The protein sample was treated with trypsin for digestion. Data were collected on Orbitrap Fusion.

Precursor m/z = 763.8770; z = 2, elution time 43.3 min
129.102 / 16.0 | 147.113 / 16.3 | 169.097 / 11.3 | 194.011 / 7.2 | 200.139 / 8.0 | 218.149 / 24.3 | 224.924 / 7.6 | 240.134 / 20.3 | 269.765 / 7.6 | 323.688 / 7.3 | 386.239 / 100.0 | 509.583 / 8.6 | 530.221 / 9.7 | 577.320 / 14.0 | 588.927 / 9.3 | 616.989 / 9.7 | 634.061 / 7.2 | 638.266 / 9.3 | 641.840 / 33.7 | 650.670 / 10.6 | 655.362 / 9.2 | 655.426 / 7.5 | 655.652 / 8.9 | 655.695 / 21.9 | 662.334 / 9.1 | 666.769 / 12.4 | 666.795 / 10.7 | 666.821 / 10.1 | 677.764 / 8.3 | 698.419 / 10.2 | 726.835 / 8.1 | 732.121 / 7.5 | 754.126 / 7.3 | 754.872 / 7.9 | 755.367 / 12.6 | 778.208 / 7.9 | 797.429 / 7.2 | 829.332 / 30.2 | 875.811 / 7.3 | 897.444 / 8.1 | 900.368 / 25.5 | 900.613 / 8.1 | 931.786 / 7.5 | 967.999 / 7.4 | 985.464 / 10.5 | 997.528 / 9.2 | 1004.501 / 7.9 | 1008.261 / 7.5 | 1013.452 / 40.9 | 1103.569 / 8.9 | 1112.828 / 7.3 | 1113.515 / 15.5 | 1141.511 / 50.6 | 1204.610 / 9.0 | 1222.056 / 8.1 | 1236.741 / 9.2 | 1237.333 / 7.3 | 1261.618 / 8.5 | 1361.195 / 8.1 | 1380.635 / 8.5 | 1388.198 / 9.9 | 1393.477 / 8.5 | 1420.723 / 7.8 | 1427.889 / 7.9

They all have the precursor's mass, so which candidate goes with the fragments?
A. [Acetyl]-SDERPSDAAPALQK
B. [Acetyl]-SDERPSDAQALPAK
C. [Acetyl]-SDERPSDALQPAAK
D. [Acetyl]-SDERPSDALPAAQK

Option C. b and y ion matches: 9 for A, 10 for B, 13 for C and 10 for D.

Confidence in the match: 0.99
Labelled peaks:
y1-H2O 129.10
y1 147.11
int. PA 169.10
y2-H2O 200.14
y2 218.15
int. PAA 240.13
y4 386.24
b4 530.22
y11++ 577.32
y12++ 641.84
y7 698.42
precursor-H2O++ 754.87
precursor-NH3++ 755.37
b7 829.33
b8 900.37
a9 985.46
y10 997.53
b9 1013.45
a10 1113.52
b10 1141.51
b13 1380.64